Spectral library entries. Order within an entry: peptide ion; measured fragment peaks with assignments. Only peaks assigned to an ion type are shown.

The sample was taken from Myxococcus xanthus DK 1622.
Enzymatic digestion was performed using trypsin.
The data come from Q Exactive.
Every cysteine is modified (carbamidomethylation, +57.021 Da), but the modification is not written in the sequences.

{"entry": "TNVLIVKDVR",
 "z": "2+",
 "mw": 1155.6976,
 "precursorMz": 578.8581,
 "Mz": [842.548, 729.459, 616.377, 428.251, 315.166, 274.187, 216.098, 199.071, 175.119, 112.087, 86.097, 84.082],
 "i": [35, 33, 28, 11, 48, 91, 86, 11, 47, 12, 100, 37],
 "annotation": ["y7+", "y6+", "y5+", "b4+", "b3+", "y2+", "b2+", "b2-NH3+", "y1+", "imm R-NH3", "imm L/I", "imm K-NH3"]}
Probability: 0.99

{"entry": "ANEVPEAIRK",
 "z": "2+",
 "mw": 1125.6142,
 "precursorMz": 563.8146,
 "Mz": [941.544, 812.499, 713.430, 696.402, 695.423, 616.377, 567.326, 487.335, 414.196, 397.171, 386.202, 357.219, 343.162, 315.130, 287.135],
 "i": [6, 9, 100, 4, 2, 3, 5, 8, 4, 4, 4, 11, 4, 65, 3],
 "annotation": ["y8+", "y7+", "y6+", "y6-NH3+", "y6-H2O+", "y5+", "int(PEAIR)", "y4+", "b4+", "b4-NH3+", "a4+", "y6++", "int(NEV)", "b3+", "a3+"]}
Probability: 0.99

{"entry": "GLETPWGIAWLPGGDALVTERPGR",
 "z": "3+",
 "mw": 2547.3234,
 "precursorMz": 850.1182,
 "Mz": [1324.695, 1307.673, 1125.100, 1074.573, 1026.046, 998.577, 933.004, 904.495, 847.951, 812.433, 719.395, 711.365, 662.852, 525.279, 499.791, 454.244, 401.203, 341.162, 329.193, 300.155, 175.119],
 "i": [22, 9, 11, 100, 25, 12, 61, 13, 68, 50, 40, 11, 92, 10, 18, 15, 14, 16, 14, 25, 21],
 "annotation": ["y13+", "y13-NH3+", "y21++", "y20++", "y19++", "y9+", "y18++", "y17++", "y16++", "y15++", "y14++", "int(PWGIAW)", "y13++", "int(PWGIA)", "y9++", "int(PWGI)", "b4+", "int(PWG)", "y3+", "b3+", "y1+"]}
Probability: 0.99